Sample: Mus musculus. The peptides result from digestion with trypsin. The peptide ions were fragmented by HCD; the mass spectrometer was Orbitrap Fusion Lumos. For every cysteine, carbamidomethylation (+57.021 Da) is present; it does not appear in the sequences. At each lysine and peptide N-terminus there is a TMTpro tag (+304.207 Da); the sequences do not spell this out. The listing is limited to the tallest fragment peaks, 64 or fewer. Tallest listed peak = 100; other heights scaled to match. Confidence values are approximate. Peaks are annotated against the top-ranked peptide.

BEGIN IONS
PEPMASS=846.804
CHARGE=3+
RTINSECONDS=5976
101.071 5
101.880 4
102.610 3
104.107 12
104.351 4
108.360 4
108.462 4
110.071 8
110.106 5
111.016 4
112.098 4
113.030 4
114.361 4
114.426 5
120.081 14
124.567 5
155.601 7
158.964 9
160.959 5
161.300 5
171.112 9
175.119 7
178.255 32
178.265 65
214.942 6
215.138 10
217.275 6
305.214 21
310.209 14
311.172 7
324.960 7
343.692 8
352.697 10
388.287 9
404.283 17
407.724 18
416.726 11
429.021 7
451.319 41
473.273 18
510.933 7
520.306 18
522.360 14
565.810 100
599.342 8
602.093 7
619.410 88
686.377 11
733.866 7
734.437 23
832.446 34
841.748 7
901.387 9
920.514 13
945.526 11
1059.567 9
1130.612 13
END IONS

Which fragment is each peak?
101.071 = imm Q | 120.081 = imm F | 305.214 = cleaved tag | 310.209 = y3++ | 451.319 = y1 | 520.306 = b2 | 522.360 = y2 | 599.342 = b3-H2O | 619.410 = y3 | 686.377 = b4-H2O | 734.437 = y4 | 832.446 = b5 | 920.514 = y5 | 945.526 = b6 | 1059.567 = b7 | 1130.612 = b8

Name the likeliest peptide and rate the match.
TNPSQLNAVEFLWDPAK
Match confidence: near certain

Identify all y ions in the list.
y1, y2, y3, y4 and y5.

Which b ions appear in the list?
b2, b5, b6, b7 and b8.

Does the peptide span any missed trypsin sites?
Zero.